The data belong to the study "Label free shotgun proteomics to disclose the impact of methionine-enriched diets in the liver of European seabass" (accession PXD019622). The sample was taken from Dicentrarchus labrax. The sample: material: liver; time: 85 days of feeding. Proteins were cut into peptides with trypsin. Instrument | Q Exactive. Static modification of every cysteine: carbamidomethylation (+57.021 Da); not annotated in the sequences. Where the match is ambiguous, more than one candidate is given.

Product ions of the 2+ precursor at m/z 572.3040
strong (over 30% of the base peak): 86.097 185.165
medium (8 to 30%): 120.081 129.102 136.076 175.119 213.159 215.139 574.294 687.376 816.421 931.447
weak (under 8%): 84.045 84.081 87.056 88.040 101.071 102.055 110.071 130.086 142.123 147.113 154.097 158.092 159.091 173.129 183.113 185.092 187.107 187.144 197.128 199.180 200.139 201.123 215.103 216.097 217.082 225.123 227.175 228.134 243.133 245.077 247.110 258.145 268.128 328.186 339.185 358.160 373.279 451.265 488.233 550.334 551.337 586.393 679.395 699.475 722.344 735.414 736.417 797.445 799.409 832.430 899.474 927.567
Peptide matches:
1. LVDELGNLDR | near certain
PTMs: none | Formula: C48H82N14O18 | Precursor mass error: +0.3 ppm | Share of listed intensity explained: 63% | Backbone bonds with an ion: 5 of 9 | Protein match: FinTRIM family, member 82 (ftr82, A0A8P4GAA8) | Organism: Dicentrarchus labrax | Measured neutral mass: 1142.593 Da | Residues whose order the peaks leave open: L1-V2, G6-D9
Annotation:
y1: 175.119
y5: 574.294
y6: 687.376
y7: 816.421
y8: 931.447
b2: 213.159
b3: 328.186
y1-NH3: 158.092
a2: 185.165
internal VD-CO: 187.107
internal NL-CO: 200.139
internal VD: 215.103
internal EL-CO: 215.139
internal DE-CO: 217.082
internal EL-H2O: 225.123
internal NL: 228.134
internal EL: 243.133
internal DE: 245.077
internal DEL: 358.160
immonium E-H2O: 84.045
immonium L/I: 86.097
immonium N: 87.056
immonium D: 88.040
immonium E: 102.055